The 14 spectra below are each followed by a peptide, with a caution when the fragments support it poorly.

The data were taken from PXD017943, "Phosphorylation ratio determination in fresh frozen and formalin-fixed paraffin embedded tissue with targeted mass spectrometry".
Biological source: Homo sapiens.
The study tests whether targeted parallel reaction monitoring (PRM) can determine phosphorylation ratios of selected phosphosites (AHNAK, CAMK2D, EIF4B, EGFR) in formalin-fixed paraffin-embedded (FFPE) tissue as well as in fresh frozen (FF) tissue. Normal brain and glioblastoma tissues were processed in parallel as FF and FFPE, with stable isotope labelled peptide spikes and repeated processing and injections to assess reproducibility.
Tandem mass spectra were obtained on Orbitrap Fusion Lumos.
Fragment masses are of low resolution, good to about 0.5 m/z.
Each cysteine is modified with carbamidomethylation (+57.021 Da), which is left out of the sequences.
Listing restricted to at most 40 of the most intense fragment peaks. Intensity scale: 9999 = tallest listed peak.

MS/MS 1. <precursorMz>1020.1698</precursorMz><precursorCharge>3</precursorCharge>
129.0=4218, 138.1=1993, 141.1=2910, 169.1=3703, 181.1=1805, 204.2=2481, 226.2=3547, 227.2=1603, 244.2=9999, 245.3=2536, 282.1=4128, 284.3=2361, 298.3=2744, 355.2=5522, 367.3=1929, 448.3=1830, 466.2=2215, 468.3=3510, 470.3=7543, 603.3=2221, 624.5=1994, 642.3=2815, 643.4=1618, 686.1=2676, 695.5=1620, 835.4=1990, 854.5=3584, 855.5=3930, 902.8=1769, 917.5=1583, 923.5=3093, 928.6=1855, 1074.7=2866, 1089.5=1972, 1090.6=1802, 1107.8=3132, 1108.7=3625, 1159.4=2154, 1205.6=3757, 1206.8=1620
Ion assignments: no assignments
Best hit: unknown

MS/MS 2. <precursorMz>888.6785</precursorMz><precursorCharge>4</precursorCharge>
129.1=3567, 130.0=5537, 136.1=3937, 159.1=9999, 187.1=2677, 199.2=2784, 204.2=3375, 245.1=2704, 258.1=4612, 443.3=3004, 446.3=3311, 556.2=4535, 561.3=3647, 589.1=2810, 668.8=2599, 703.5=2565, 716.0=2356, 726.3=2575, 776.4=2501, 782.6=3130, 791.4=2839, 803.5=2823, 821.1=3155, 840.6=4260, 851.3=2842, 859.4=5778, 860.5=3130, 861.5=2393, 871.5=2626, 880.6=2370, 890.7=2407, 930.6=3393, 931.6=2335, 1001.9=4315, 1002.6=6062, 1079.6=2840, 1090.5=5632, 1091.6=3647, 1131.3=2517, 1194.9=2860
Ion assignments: no assignments
Best hit: unidentified

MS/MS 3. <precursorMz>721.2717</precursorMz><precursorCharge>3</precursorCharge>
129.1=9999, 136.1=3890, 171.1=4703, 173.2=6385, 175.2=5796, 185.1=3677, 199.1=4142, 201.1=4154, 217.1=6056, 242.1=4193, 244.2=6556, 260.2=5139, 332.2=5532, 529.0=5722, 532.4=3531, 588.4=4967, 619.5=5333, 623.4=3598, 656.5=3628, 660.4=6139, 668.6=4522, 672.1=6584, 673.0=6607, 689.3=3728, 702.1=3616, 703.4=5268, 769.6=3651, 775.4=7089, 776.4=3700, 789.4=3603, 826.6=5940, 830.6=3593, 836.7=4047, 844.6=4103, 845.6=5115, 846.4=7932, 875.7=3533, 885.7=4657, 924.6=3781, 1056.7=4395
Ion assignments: no assignments
Best hit: unassigned

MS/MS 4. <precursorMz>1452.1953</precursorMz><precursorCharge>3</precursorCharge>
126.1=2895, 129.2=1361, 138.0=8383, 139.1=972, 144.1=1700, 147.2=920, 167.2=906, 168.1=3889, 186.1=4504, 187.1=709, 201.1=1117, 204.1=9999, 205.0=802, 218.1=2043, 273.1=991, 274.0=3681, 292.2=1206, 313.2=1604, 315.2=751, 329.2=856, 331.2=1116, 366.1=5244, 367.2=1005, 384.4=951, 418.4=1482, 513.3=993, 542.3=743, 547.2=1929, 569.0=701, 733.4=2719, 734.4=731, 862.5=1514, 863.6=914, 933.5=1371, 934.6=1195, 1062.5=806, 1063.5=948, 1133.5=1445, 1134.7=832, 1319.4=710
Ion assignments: no assignments
Best hit: no peptide assigned

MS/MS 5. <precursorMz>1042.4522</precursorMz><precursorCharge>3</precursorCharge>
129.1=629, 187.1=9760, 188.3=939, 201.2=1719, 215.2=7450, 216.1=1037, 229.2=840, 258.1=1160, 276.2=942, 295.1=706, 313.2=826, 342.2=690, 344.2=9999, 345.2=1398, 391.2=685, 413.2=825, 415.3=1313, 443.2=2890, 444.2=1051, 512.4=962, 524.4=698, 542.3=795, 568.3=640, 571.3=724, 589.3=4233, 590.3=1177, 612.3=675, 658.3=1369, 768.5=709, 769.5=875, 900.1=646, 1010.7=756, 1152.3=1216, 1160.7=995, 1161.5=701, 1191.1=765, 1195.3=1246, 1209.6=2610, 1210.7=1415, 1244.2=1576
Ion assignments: no assignments
Best hit: no peptide assigned

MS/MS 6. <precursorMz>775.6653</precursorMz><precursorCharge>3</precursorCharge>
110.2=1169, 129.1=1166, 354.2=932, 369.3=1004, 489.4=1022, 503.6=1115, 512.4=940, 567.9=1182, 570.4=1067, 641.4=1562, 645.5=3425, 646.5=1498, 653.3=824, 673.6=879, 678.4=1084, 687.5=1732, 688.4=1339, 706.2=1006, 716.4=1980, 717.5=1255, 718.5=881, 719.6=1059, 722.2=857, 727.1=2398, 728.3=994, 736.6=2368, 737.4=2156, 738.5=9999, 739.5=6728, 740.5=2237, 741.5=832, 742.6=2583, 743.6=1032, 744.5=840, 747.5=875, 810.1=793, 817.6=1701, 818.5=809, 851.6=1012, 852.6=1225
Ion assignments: no assignments
Best hit: no confident match

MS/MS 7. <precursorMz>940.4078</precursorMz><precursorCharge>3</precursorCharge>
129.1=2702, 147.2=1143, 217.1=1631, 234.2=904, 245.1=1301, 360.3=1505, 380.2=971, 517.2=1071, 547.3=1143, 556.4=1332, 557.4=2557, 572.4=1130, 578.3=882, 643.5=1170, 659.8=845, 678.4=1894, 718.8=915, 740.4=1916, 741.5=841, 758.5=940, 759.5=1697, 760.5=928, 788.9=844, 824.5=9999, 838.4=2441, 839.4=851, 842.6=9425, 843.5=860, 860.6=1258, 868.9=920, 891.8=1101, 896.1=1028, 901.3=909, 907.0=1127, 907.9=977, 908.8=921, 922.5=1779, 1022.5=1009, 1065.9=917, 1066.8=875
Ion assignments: no assignments
Best hit: no peptide assigned

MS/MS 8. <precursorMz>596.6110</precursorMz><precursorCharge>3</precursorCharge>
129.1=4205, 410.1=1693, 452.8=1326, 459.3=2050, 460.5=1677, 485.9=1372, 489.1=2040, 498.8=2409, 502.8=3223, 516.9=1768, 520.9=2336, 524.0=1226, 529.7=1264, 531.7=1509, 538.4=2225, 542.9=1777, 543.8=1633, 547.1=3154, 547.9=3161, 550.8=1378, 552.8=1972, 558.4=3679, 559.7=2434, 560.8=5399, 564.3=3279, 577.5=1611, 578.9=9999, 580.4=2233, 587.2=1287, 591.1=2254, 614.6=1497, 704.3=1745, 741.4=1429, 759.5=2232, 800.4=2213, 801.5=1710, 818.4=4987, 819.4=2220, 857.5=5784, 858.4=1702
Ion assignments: no assignments
Best hit: no confident match

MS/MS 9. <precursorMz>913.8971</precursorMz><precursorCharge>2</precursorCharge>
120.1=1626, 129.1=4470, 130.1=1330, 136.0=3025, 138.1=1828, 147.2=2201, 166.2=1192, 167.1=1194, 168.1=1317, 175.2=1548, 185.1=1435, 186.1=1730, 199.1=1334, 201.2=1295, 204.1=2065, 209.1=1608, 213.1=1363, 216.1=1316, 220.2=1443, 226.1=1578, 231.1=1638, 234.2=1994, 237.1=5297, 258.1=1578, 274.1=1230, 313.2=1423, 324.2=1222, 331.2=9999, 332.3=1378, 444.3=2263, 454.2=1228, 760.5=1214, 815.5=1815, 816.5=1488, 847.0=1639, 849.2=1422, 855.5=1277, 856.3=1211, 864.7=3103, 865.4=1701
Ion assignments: no assignments
Best hit: no reliable match

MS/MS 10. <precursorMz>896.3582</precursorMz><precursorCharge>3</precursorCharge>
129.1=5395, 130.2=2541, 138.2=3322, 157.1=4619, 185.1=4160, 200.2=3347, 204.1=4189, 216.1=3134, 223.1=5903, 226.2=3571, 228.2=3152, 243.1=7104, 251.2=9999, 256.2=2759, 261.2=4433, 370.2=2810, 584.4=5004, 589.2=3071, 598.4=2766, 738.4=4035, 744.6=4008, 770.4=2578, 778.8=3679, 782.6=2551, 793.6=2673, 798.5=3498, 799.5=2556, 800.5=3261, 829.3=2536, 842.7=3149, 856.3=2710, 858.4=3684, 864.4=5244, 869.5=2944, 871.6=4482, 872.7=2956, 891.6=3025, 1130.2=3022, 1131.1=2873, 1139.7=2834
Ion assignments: no assignments
Best hit: no confident match

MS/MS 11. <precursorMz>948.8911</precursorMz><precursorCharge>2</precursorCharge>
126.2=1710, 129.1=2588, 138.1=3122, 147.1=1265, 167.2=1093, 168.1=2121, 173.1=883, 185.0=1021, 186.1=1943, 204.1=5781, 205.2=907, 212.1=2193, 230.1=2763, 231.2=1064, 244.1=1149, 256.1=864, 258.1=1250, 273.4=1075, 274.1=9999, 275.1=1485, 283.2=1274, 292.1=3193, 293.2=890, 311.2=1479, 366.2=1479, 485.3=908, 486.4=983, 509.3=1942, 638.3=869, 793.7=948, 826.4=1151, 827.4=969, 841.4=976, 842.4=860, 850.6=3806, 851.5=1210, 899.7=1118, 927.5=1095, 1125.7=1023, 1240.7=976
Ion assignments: y1 +K (147.1), y2 +Q (275.1), y4 +SF (509.3), y5 +E (638.3), y7 +ST (826.4), y8 +T (927.5), b2 +GA (129.1), b3 +T (230.1), b8 (841.4), y2-17 (258.1), b3-18 (212.1), b4-18 (311.2)
Best hit: GATVTEDS[Phospho]ETSTESFQK [0.75] or GATVT[Phospho]EDSETSTESFQK [0.15] or GATVTEDSET[Phospho]STESFQK [0.05]

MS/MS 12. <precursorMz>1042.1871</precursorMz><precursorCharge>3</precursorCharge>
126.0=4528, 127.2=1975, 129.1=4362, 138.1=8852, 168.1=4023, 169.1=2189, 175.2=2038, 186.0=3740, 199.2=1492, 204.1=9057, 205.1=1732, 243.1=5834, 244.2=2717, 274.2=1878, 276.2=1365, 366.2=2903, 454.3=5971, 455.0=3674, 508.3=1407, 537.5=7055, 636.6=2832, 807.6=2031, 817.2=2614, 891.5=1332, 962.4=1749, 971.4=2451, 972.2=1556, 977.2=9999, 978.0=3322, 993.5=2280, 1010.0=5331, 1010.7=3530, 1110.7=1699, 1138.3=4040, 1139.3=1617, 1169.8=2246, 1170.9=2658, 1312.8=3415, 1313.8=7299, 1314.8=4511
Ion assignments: no assignments
Best hit: no reliable match

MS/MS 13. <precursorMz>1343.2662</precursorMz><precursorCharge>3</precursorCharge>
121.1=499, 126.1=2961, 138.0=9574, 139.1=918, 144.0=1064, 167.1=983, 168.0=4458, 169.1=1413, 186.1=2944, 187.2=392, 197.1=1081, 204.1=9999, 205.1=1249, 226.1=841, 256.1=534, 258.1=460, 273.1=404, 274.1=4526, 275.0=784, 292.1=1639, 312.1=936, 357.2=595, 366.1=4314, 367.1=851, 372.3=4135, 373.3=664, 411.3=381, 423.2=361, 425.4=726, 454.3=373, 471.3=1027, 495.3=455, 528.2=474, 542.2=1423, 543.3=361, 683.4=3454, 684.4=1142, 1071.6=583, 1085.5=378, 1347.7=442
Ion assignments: no assignments
Best hit: no confident match

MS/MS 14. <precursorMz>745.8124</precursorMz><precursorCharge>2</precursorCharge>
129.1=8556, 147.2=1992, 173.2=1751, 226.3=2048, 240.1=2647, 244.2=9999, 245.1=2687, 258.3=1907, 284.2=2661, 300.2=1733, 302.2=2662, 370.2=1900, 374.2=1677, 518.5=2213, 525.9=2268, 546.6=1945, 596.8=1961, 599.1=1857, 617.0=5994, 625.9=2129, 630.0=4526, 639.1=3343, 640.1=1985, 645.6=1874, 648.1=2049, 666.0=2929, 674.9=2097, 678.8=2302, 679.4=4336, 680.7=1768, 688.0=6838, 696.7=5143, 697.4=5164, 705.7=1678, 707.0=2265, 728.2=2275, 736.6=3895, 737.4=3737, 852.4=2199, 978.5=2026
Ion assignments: y1 +K (147.2), y2 +P (244.2), y7 (852.4), b3 +EAT (302.2), y1-18 (129.1), y9-98 (978.5), y11-98^2+ (596.8), b3-18 (284.2), a2 (173.2), p-98^2+ (696.7), p-18^2+ (736.6)
Best hit: EATLGS[Phospho]PKDTS[Phospho]PK [0.80] or EATLGS[Phospho]PKDT[Phospho]SPK [0.10] or EATLGSPKDT[Phospho]S[Phospho]PK [0.05]